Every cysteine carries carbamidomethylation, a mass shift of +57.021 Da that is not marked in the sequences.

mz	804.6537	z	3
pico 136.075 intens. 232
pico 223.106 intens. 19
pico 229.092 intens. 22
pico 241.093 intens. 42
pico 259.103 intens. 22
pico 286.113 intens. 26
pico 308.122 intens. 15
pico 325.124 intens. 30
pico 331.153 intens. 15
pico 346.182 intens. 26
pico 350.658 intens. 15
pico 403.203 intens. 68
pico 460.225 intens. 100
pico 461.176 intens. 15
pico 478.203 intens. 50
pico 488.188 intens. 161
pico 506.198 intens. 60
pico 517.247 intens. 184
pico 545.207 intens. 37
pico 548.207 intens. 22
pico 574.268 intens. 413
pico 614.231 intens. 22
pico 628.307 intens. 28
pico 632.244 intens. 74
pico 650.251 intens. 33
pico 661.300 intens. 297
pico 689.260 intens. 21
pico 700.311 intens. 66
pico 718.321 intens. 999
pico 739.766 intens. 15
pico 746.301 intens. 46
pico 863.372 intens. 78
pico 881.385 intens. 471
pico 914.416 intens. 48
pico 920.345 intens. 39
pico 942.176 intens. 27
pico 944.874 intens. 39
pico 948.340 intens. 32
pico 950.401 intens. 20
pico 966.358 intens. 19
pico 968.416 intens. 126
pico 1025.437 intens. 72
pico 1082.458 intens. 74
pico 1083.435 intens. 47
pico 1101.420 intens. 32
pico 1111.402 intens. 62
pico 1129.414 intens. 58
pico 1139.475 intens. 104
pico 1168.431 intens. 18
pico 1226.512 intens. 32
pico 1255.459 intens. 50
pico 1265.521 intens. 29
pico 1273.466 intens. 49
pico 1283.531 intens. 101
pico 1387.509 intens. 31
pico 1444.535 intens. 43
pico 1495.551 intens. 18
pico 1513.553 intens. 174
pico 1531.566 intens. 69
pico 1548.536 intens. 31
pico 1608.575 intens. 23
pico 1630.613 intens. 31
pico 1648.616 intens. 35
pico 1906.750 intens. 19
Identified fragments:
y4: 346.18
y5 +G: 403.20
y6 +G: 460.23
y7 +G: 517.25
y8 +G: 574.27
y9 +S: 661.30
y9++: 331.15
y10 +G: 718.32
y11 +Y: 881.39
y12 +S: 968.42
y13 +G: 1025.44
y14 +G: 1082.46
y15 +G: 1139.48
y16 +S: 1226.51
y17 +G: 1283.53
y24: 1906.75
b4: 229.09
b5 +G: 286.11
b7 +GY: 506.20
b9 +GS: 650.25
b13: 966.36
b14 +Y: 1129.41
b16 +GS: 1273.47
b18 +GG: 1387.51
b19 +G: 1444.54
b20 +S: 1531.57
y10-H2O: 700.31
y10-H2O++: 350.66
y11-H2O: 863.37
y12-H2O: 950.40
y17-H2O: 1265.52
y24-H2O++: 944.87
y27-H2O++: 1083.44
b6-H2O: 325.12
b7-H2O: 488.19
b8-H2O: 545.21
b9-H2O: 632.24
b10-H2O: 689.26
b13-H2O: 948.34
b14-H2O: 1111.40
b15-H2O: 1168.43
b16-H2O: 1255.46
b20-H2O: 1513.55
a7: 478.20
a14: 1101.42
internal GSGG: 259.10
internal YGS: 308.12
Y immonium: 136.08
Shortlist:
1. GGGGGGYGSGGS(+27.99)SYGSGGGSYGSGGGGGGGR - 45%
2. GGGGGGYGSGGSS(+27.99)YGSGGGSYGSGGGGGGGR - 45%
Same sequence; the site is what is uncertain.
Species: Homo sapiens; Neutral mass: 2410.939 Da

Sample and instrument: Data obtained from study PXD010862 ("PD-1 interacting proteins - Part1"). Organism: Mus musculus. Experimental condition: material: CD4+ effector T cells; extract: Strep-Tactin affinity purification of PD-1 complexes. The proteins had been digested by trypsin. The peptides were measured on Orbitrap Fusion Lumos. Fragment peaks have been charge-reduced to 1+ wherever their charge could be determined.